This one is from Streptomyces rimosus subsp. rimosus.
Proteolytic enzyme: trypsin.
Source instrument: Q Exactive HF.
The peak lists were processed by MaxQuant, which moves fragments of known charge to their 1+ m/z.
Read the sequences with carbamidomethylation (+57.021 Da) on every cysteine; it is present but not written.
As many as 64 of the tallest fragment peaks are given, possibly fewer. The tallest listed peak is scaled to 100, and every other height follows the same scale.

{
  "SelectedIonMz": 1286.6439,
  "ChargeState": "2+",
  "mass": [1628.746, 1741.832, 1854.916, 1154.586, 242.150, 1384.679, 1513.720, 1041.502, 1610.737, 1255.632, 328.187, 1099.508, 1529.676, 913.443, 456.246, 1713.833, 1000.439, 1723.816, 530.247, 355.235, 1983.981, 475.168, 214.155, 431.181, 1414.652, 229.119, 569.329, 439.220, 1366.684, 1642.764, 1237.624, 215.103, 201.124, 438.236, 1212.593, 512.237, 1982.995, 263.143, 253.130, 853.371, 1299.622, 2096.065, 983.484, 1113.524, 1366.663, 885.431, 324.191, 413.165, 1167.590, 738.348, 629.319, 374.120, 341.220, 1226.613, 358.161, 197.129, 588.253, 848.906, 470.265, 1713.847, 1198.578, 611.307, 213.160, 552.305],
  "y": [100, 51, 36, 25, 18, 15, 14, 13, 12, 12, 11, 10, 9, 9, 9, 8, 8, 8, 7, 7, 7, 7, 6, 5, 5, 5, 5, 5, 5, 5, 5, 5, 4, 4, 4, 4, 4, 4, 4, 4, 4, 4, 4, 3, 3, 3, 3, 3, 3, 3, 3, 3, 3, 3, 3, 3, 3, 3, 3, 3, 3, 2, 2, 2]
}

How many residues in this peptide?
It contains 22 residues.

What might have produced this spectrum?
VDDTVVFHQLTEEDIIQIVDLM
Certainty: very strong, 99%

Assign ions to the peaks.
{"201.124": "internal-TV", "213.160": "internal-IV", "214.155": "internal-QL-CO", "215.103": "b2", "229.119": "internal-DI", "242.150": "internal-QL", "263.143": "y2", "328.187": "internal-IVD", "341.220": "internal-QIV", "355.235": "internal-IIQ", "358.161": "internal-EDI", "374.120": "internal-EED", "413.165": "b4-H2O", "431.181": "b4", "456.246": "internal-QIVD", "470.265": "internal-DIIQ", "475.168": "internal-TEED", "512.237": "b5-H2O", "530.247": "b5", "611.307": "b6-H2O", "629.319": "b6", "913.443": "b8", "983.484": "b17-NH3(2+)", "1041.502": "b9", "1154.586": "b10", "1237.624": "b11-H2O", "1255.632": "b11", "1366.663": "b12-H2O", "1384.679": "b12", "1513.720": "b13", "1610.737": "b14-H2O", "1628.746": "b14", "1713.833": "a15", "1723.816": "b15-H2O", "1741.832": "b15", "1854.916": "b16", "2096.065": "b18"}

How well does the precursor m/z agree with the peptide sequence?
Calc. m/z 1286.6462, error -1.8 ppm.

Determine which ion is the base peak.
m/z 1628.746: b14, the first 14 residues (VDDTVVFHQLTEED), charge 1+.

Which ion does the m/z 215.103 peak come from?
m/z 215.103 corresponds to b2, i.e. the first 2 residues (VD), charge 1+.

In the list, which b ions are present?
b2, b4, b5, b6, b8, b9, b10, b11, b12, b13, b14, b15, b16 and b18.